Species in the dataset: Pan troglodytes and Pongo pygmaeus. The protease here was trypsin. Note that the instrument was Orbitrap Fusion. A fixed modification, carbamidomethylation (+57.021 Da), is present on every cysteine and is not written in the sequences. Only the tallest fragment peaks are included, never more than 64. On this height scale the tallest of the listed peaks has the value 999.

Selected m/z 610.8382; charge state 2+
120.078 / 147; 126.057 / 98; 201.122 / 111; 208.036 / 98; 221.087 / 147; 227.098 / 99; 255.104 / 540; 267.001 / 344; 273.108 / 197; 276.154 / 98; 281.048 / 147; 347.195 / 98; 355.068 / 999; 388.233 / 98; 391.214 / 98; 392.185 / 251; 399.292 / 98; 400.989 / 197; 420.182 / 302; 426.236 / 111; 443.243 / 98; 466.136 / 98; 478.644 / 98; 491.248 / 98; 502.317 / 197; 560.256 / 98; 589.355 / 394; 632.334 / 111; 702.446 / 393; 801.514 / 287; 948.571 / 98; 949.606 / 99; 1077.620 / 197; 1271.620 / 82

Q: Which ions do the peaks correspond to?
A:
276.154,y2
502.317,y4
589.355,y5
702.446,y6
801.514,y7
948.571,y8
1077.620,y9
273.108,b2
420.182,b3
632.334,b5
392.185,a3

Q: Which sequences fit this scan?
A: [+42.0106]-TEFVLSLLEK
Estimated confidence: 0.99

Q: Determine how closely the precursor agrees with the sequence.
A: Calculation gives m/z 610.8423, hence an error of -6.7 ppm.

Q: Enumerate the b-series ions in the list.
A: b2, b3 and b5.